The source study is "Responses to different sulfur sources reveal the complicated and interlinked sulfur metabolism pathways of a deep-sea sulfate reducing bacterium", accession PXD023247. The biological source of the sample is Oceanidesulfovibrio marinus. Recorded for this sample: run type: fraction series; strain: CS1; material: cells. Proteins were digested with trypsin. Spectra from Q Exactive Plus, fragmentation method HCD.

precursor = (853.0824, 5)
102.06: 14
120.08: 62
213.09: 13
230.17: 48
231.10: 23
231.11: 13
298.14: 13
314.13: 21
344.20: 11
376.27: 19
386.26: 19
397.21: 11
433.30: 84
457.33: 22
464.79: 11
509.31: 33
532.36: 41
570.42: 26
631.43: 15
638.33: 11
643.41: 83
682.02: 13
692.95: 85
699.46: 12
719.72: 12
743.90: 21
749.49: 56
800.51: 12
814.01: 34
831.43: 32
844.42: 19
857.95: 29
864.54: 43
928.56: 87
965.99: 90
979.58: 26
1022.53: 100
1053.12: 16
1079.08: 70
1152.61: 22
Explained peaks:
102.06 Imm-E
120.08 Imm-F
213.09 int(TE-18)
230.17 intact tag
231.10 int(TE)
298.14 int(PEA)
376.27 y1
397.21 int(PAEV)
433.30 y2
457.33 int(VK[+229.1629])
464.79 y7^2+
509.31 b5^2+
532.36 y3
570.42 int(LVK[+229.1629])
631.43 y4
643.41 y8^2+
692.95 y9^2+
699.46 int(ELVK[+229.1629])
743.90 b10^2+
749.49 y10^2+
814.01 y11^2+
857.95 b12^2+
864.54 y12^2+
928.56 y7
965.99 b14^2+
979.58 y14^2+
1022.53 b15^2+
1053.12 y15^2+
1079.08 b16^2+
1152.61 b17^2+
Ranked matches:
* [+229.1629]-PFEGK[+229.1629]PEAGDLDSELLFTETELVK[+229.1629]PAEVVGK[+229.1629]	99%
Modified residues: a TMT 6/10/11-plex tag on the N-terminus, a TMT 6/10/11-plex tag on K5, a TMT 6/10/11-plex tag on K24 and a TMT 6/10/11-plex tag on K31; Molecular formula: C183[13C]16H318N38[15N]4O59; Mass error: +3.8 ppm; Intensity explained: 88%; Cleavages seen: 17 of 30; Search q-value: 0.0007; Organism: Oceanidesulfovibrio marinus; Stretches of unproven order: P1-K5, P6-D10, L11-D12, S13-E14, T18-E19, P25-E27